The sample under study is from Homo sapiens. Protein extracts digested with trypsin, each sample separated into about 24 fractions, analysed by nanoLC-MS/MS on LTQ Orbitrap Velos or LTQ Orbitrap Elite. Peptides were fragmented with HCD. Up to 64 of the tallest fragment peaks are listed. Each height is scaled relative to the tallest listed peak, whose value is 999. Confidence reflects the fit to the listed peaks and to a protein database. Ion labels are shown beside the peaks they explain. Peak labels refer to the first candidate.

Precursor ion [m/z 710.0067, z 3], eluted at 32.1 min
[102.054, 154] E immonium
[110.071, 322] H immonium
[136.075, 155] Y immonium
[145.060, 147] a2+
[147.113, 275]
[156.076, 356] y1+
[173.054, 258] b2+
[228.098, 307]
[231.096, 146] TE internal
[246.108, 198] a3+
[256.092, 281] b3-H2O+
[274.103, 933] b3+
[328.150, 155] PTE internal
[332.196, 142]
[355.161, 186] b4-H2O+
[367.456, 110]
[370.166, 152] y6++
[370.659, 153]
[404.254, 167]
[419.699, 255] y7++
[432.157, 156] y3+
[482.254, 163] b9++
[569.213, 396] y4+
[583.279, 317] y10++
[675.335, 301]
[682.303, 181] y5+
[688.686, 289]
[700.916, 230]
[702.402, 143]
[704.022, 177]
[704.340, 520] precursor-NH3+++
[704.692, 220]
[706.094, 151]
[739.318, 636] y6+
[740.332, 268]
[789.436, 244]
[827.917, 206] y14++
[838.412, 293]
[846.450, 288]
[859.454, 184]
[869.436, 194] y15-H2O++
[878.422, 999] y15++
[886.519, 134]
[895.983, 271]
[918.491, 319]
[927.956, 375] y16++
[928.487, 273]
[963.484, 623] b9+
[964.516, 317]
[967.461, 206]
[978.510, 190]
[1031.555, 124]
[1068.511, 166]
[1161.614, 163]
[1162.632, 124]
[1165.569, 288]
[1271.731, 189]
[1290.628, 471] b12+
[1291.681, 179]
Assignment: DGTVTVRYAPTEVGLHEM(ox)H, very high
Chemical formula: C91H142N26O31S | Mass error: -3.4 ppm | Backbone bonds with an ion: 11 of 18 | Organism: Homo sapiens | Order taken from the database: D1-G2, V6-A9, P10-E12, E17-M18